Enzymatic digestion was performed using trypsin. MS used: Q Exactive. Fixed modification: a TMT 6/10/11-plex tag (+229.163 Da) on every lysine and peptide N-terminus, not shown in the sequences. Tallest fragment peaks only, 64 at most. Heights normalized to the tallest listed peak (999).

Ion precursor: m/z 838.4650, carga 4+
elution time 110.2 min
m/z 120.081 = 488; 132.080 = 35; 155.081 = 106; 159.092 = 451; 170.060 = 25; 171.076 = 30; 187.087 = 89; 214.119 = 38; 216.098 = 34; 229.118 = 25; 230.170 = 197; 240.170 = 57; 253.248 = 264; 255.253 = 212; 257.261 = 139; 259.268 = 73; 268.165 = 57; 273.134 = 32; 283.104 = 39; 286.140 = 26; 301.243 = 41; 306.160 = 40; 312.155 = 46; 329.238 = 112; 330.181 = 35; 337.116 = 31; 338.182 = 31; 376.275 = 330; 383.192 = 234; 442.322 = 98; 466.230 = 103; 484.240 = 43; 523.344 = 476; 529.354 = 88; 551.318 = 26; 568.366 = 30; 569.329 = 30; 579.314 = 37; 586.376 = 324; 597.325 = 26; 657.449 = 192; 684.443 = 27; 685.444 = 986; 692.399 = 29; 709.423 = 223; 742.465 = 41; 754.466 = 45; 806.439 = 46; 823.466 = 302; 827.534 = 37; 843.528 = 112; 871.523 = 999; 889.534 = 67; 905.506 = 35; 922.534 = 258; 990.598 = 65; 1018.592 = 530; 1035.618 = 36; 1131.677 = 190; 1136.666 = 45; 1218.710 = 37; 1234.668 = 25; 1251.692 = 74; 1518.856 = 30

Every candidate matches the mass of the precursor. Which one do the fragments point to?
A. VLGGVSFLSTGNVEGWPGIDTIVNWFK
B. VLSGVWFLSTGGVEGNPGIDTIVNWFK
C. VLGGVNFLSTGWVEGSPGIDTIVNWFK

B = VLSGVWFLSTGGVEGNPGIDTIVNWFK.

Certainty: 99%
Peak identities: y1 (376.275), y2 (523.344), y3 (709.423), y4 (823.466), y5 (922.534), y6 (1035.618), y7 (1136.666), y8 (1251.692), y11 (1518.856), b1 (329.238), b2 (442.322), b3 (529.354), b4 (586.376), b5 (685.444), b6 (871.523), b7 (1018.592), b8 (1131.677), b9 (1218.710), y3-NH3 (692.399), y4-NH3 (806.439), y5-NH3 (905.506), y8-NH3 (1234.668), b4-H2O (568.366), a1 (301.243), a5 (657.449), a6 (843.528), a7 (990.598), int PG (155.081), int VN (214.119), int TGG (216.098), int VE (229.118), int PGI (268.165), int GVE (286.140), int PGID (383.192), int PGIDT (484.240), int PGIDTI (597.325), imm F (120.081), imm W (159.092), cleaved tag (230.170)